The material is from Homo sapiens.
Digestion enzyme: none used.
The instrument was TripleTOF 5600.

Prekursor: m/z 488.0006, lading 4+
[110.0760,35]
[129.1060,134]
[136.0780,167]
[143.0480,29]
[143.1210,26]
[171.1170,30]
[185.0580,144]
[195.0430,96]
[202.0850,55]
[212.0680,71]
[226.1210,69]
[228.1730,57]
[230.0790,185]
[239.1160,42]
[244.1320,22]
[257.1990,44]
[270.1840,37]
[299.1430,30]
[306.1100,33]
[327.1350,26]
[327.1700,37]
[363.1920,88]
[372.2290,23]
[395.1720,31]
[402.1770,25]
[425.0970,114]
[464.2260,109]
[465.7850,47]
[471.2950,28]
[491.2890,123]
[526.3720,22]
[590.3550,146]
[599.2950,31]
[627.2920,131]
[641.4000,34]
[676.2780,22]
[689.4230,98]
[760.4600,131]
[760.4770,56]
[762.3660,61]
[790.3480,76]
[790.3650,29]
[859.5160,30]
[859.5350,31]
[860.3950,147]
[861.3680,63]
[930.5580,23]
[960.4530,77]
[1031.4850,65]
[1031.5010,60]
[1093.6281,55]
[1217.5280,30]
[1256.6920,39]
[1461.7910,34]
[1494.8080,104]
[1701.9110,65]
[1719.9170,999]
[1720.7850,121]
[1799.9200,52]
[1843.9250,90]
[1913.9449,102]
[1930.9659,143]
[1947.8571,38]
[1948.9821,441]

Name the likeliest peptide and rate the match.
#1 DNPQTHYYAVAVVKKDT | near certain, 99%

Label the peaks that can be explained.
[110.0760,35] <?>
[129.1060,134] <?>
[136.0780,167] <immonium Y>
[143.0480,29] <?>
[143.1210,26] <AV-CO internal>
[171.1170,30] <AV internal>
[185.0580,144] <?>
[195.0430,96] <?>
[202.0850,55] <a2>
[212.0680,71] <b2-H2O>
[226.1210,69] <PQ internal>
[228.1730,57] <VK internal>
[230.0790,185] <b2>
[239.1160,42] <TH internal>
[244.1320,22] <KD internal>
[257.1990,44] <KK internal>
[270.1840,37] <VAV internal>
[299.1430,30] <a3>
[306.1100,33] <?>
[327.1350,26] <b3>
[327.1700,37] <PQT internal>
[363.1920,88] <y3>
[372.2290,23] <y7-NH3++>
[395.1720,31] <?>
[402.1770,25] <THY internal>
[425.0970,114] <?>
[464.2260,109] <PQTH internal>
[465.7850,47] <y9++>
[471.2950,28] <VKKD internal>
[491.2890,123] <y4>
[526.3720,22] <?>
[590.3550,146] <y5>
[599.2950,31] <?>
[627.2920,131] <PQTHY internal>
[641.4000,34] <?>
[676.2780,22] <b6-NH3>
[689.4230,98] <y6>
[760.4600,131] <y7>
[760.4770,56] <?>
[762.3660,61] <?>
[790.3480,76] <PQTHYY internal>
[790.3650,29] <?>
[859.5160,30] <y8>
[859.5350,31] <?>
[860.3950,147] <?>
[861.3680,63] <?>
[930.5580,23] <y9>
[960.4530,77] <?>
[1031.4850,65] <?>
[1031.5010,60] <?>
[1093.6281,55] <y10>
[1217.5280,30] <?>
[1256.6920,39] <y11>
[1461.7910,34] <?>
[1494.8080,104] <y13>
[1701.9110,65] <y15-H2O>
[1719.9170,999] <y15>
[1720.7850,121] <?>
[1799.9200,52] <?>
[1843.9250,90] <?>
[1913.9449,102] <?>
[1930.9659,143] <?>
[1947.8571,38] <?>
[1948.9821,441] <prec>

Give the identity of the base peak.
The peak at m/z 1719.9170 is y15: the last 15 residues (PQTHYYAVAVVKKDT), charge 1+.

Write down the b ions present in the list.
b2 and b3.

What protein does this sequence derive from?
Serotransferrin (TF, Q29443, Bos taurus), residues 107 to 123.

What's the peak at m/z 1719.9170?
The peak at m/z 1719.9170 belongs to y15, i.e. the last 15 residues (PQTHYYAVAVVKKDT), charge 1+.